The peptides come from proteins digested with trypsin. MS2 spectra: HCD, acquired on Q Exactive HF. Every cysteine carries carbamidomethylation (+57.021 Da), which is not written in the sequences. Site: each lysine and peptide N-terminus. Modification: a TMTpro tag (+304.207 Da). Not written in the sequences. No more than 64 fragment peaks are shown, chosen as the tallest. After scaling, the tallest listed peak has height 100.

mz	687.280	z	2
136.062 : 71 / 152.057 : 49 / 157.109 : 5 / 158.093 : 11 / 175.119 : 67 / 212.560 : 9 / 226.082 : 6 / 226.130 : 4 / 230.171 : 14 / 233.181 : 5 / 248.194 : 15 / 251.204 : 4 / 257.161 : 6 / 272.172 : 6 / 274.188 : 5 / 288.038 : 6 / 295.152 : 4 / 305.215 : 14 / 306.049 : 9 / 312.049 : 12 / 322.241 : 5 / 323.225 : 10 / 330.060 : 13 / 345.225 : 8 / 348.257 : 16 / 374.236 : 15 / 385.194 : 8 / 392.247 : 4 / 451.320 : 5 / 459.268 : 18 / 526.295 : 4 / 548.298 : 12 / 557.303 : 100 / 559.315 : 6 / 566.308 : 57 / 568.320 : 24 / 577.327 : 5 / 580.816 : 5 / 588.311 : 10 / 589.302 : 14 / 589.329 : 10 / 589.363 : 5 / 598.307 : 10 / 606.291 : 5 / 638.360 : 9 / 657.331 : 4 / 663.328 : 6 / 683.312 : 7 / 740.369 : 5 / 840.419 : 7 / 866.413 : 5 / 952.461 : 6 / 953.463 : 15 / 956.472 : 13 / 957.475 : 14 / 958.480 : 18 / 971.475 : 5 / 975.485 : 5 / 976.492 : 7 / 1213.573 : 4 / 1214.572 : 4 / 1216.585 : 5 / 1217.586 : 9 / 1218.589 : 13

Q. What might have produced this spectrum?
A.
- S(ph)M(ox)S(ph)ENAVR (prob. 0.99)

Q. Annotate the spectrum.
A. 175.119: y1+ +R; 274.188: y2+ +V; 345.225: y3+ +A; 459.268: y4+ +N; 588.311: y5+ +E; 157.109: y1-H2O+; 158.093: y1-NH3+; 257.161: y2-NH3+; 657.331: y6-H3PO4+; 305.215: cleaved tag